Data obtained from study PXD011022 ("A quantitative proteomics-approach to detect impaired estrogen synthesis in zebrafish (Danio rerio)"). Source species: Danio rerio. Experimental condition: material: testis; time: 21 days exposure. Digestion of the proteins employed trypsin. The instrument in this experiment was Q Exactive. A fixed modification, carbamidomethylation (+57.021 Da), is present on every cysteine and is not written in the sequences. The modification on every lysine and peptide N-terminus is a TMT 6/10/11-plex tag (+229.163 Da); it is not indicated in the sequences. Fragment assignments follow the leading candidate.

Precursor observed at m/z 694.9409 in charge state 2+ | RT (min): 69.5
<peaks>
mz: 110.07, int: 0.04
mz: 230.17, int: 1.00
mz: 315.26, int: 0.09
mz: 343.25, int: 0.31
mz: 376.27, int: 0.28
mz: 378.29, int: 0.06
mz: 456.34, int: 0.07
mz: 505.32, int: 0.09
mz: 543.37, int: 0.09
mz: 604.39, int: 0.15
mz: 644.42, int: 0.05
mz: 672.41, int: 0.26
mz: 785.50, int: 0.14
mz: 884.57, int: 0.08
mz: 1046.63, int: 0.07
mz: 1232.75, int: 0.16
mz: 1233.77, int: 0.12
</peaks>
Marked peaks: 376.27 y1 | 505.32 y2 | 604.39 y3 | 1046.63 y7 | 343.25 b1 | 456.34 b2 | 543.37 b3 | 672.41 b4 | 785.50 b5 | 884.57 b6 | 315.26 a1 | 644.42 a4 | 230.17 intact tag
Top hit: LLSEIVEK (98%)
Elemental formula: C58[13C]8H115N11[15N]2O18
Matched intensity: 88%
Bond coverage: 7 of 7
Precursor neutral mass: 1387.867 Da
Stretches of unproven order: none